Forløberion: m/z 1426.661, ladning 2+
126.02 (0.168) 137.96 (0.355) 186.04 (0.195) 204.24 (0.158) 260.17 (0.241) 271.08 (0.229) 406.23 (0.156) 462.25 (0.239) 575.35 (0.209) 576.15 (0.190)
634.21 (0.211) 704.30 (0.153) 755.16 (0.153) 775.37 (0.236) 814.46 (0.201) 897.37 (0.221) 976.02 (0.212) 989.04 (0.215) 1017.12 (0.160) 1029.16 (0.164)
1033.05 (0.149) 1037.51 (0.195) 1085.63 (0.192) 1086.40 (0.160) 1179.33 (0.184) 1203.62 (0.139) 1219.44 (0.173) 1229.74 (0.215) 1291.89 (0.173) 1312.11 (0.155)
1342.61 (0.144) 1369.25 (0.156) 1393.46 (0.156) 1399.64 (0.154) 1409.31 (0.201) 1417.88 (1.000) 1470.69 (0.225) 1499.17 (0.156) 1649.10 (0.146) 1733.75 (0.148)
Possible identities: {"VGNYETDTNSSVDQEKFYAELSDLK": 0.90}
Formula: C123H186N30O48
Intensity explained: 41%
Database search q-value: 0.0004
Measured neutral mass: 2851.307 Da
Residues whose order the peaks leave open: V1-N3, Y4-D7, T8-D13, E15-K16, F17-Y18, S22-D23, L24-K25
Annotation:
260.17  y2
271.08  b3
406.23  a4
462.25  y4
575.35  y5
704.30  y6
775.37  y7
1037.51  y18(2+)
1085.63  y9
1291.89  y22(2+)
1342.61  y11
1417.88  precursor-H2O(2+)
1470.69  y12

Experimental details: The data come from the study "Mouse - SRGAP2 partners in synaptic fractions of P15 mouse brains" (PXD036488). Taxon: Mus musculus. The sample: strain: Swiss; material: brain synaptic membrane fraction; time: postnatal day 15; extract: co-immunoprecipitation, on-bead tryptic digest. The protease used was trypsin. The measurements used Orbitrap Fusion as the mass spectrometer and HCD for fragmentation. Fragments were measured at unit resolution, so match them within 0.5 m/z.